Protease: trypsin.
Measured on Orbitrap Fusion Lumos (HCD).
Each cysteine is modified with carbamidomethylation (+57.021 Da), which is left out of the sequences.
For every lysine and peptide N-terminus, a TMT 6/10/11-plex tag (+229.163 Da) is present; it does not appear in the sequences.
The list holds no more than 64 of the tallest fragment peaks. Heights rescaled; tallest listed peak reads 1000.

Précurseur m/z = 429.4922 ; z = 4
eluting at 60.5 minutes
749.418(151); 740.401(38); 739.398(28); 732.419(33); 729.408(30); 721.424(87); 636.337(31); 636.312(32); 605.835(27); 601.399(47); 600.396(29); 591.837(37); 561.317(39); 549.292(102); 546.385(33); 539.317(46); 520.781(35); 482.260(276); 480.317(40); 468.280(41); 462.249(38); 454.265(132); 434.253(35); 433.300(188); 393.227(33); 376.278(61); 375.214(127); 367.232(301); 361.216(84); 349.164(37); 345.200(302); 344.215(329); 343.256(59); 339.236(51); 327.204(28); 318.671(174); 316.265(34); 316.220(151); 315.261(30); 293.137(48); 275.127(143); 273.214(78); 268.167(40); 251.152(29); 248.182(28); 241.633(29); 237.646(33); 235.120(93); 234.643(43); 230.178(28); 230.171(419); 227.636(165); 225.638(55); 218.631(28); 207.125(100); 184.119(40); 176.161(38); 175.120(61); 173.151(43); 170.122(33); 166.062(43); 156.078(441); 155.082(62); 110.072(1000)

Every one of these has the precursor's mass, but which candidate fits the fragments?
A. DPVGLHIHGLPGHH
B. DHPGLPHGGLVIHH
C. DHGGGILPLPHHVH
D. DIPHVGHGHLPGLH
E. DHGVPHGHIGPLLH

Which one? B, DHPGLPHGGLVIHH.

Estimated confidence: confident, 99%
Ion assignments:
ion	m/z
y1	156.078
y2	293.137
y7	732.419
b1	345.200
b2	482.260
b2²⁺	241.633
b4	636.337
b4²⁺	318.671
b5	749.418
b5²⁺	375.214
b8²⁺	520.781
b9²⁺	549.292
b10²⁺	605.835
y2-H2O	275.127
a2	454.265
a5	721.424
PG internal	155.082
HP-CO internal	207.125
HP internal	235.120
IH internal	251.152
PGL internal	268.167
GGLV internal	327.204
PHGG internal	349.164
PHGGL internal	462.249
PHGGLV internal	561.317
imm. H	110.072
whole tag	230.171